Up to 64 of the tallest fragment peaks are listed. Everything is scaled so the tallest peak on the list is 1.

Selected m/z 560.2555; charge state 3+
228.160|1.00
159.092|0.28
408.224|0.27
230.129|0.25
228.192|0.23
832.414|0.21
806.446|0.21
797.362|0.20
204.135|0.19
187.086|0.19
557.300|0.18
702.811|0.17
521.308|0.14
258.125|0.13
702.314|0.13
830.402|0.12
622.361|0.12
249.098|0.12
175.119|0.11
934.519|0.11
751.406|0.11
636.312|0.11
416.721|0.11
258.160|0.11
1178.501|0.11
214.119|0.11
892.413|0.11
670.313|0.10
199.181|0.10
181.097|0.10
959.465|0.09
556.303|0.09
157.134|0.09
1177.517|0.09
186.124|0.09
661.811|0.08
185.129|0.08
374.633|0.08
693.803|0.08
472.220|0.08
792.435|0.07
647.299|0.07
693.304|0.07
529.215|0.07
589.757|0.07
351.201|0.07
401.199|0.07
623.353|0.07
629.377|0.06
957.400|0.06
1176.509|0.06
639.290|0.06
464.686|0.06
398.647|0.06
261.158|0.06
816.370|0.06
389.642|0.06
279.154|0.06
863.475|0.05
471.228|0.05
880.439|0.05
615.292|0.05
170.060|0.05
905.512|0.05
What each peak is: {"159.092": "immonium W", "186.124": "y2-H2O", "204.135": "y2", "230.129": "a2", "258.125": "b2", "261.158": "y5 2+", "351.201": "y3", "408.224": "y4", "464.686": "b7 2+", "521.308": "y5", "529.215": "b8 2+", "615.292": "y11-CH4SO 2+", "622.361": "y6", "647.299": "y11 2+", "702.314": "y12-H2O 2+", "702.811": "y12-NH3 2+", "751.406": "y7", "880.439": "y8"}
Possible peptides:
#1 AWQHM(+15.99)EEETLGFGK, very strong
Molecular formula: C74H107N19O24S | Calculated monoisotopic mass: 1677.7457 Da | Precursor mass error: -0.6 ppm | Explained intensity: 30% | Source protein: Acrosin-binding protein (ACRBP, A0A9L0R2I4) | Residues: 478-491 | Residues whose order the peaks leave open: A1-W2, H4-E6, G13-K14

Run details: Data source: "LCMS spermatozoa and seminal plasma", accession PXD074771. Sample from Equus caballus. Experimental condition: material: spermatozoa (semen pellet). Protein cleavage by trypsin. The instrument was Q Exactive HF, and the fragmentation method was HCD.